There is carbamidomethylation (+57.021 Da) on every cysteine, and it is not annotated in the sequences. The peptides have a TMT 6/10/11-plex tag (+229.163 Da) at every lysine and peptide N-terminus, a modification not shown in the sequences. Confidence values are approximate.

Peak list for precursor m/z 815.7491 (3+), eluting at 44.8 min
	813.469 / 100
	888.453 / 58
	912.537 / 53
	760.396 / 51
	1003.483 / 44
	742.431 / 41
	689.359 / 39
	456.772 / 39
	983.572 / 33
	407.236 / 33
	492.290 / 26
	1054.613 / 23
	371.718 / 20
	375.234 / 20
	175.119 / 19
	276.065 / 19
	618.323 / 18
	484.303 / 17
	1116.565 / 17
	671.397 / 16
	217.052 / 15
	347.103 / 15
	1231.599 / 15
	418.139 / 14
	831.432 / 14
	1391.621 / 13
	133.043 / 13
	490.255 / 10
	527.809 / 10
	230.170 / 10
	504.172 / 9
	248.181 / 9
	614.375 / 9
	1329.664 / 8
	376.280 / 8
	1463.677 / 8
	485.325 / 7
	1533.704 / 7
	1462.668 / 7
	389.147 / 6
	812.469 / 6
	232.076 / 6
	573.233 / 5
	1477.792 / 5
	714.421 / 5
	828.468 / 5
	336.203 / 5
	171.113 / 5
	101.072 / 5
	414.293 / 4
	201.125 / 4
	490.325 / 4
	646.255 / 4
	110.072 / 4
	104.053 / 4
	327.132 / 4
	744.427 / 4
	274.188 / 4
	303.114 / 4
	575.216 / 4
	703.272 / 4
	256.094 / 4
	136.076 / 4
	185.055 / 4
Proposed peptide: LAAEGAAVAACDLDGAAAQDTVR [99%]
Backbone bonds with an ion: 20 of 22
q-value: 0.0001
Protein match: (3R)-3-hydroxyacyl-CoA dehydrogenase (Hsd17b8, Q6MGB5)
Protein positions: 29-51
Taxon: Rattus norvegicus
Measured neutral mass: 2444.225 Da
Order taken from the database: L1-A2, Q19-D20
Interpreted peaks:
	813.469 / 100 b7
	888.453 / 58 y9
	912.537 / 53 b8
	760.396 / 51 y7
	1003.483 / 44 y10
	742.431 / 41 b6
	689.359 / 39 y6
	456.772 / 39 ?
	983.572 / 33 b9
	407.236 / 33 ?
	492.290 / 26 ?
	1054.613 / 23 b10
	371.718 / 20 ?
	375.234 / 20 y3
	175.119 / 19 y1
	276.065 / 19 internal-CD
	618.323 / 18 y5
	484.303 / 17 ?
	1116.565 / 17 y11
	671.397 / 16 b5
	217.052 / 15 ?
	347.103 / 15 internal-ACD
	1231.599 / 15 y12
	418.139 / 14 internal-AACD
	831.432 / 14 y8
	1391.621 / 13 y13
	133.043 / 13 immonium C(cam)
	490.255 / 10 ?
	527.809 / 10 ?
	230.170 / 10 tag ion
	504.172 / 9 ?
	248.181 / 9 ?
	614.375 / 9 b4
	1329.664 / 8 b12
	376.280 / 8 ?
	1463.677 / 8 y14 M+1
	485.325 / 7 b3
	1533.704 / 7 y15
	1462.668 / 7 y14
	389.147 / 6 internal-CDL
	812.469 / 6 ?
	232.076 / 6 internal-AC
	573.233 / 5 ?
	1477.792 / 5 ?
	714.421 / 5 ?
	828.468 / 5 ?
	336.203 / 5 ?
	171.113 / 5 internal-AV
	101.072 / 5 immonium Q
	414.293 / 4 b2
	201.125 / 4 internal-TV
	490.325 / 4 ?
	646.255 / 4 ?
	110.072 / 4 ?
	104.053 / 4 ?
	327.132 / 4 ?
	744.427 / 4 ?
	274.188 / 4 y2
	303.114 / 4 internal-AAC
	575.216 / 4 ?
	703.272 / 4 ?
	256.094 / 4 ?
	136.076 / 4 ?
	185.055 / 4 ?

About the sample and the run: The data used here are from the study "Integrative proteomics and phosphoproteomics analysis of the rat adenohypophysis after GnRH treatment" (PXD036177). The sample was prepared from Rattus norvegicus. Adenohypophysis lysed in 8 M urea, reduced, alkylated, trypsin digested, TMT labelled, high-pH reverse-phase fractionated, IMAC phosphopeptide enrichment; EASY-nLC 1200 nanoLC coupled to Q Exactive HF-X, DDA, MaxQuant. Conditions of this sample: material: adenohypophysis; multiplexed conditions: negative control and GnRH (gonadorelin) treated. Protein cleavage by trypsin. For these spectra the fragmentation method was HCD.